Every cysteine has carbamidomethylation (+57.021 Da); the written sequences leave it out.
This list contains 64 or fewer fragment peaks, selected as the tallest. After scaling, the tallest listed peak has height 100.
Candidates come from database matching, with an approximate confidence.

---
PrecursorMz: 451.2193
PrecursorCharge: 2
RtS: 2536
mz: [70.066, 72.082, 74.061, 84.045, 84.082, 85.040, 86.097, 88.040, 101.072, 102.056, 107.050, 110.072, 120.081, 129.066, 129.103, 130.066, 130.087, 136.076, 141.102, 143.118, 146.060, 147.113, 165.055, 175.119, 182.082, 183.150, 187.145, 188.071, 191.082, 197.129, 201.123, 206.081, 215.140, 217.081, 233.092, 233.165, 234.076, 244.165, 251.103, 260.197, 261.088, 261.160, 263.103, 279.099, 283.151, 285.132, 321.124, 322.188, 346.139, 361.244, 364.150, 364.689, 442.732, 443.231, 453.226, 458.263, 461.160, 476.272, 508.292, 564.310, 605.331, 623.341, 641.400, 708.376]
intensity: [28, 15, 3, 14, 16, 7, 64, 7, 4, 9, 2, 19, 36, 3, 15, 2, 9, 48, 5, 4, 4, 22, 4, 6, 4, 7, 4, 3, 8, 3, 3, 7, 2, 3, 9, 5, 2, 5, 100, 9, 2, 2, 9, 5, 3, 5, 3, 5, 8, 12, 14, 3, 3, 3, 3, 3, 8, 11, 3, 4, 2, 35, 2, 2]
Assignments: 147.113 -> y1 | 260.197 -> y2 | 361.244 -> y3 | 476.272 -> y4 | 623.341 -> y5 | 279.099 -> b2 | 129.103 -> y1-H2O | 130.087 -> y1-NH3 | 458.263 -> y4-H2O | 605.331 -> y5-H2O | 261.088 -> b2-H2O | 88.040 -> a1 | 251.103 -> a2 | 187.145 -> int. TL-CO | 197.129 -> int. TL-H2O | 215.140 -> int. TL | 217.081 -> int. DT | 263.103 -> int. FD | 346.139 -> int. FDT-H2O | 364.150 -> int. FDT | 74.061 -> immonium T | 84.082 -> immonium K-NH3 | 86.097 -> immonium L/I | 120.081 -> immonium F | 136.076 -> immonium Y
Peptide matches: {"DYFDTLK": "secure"}
Modified residues: none; Intensity explained: 66%; Precursor neutral mass: 900.424 Da

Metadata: Protein cleavage by trypsin. These are HCD spectra.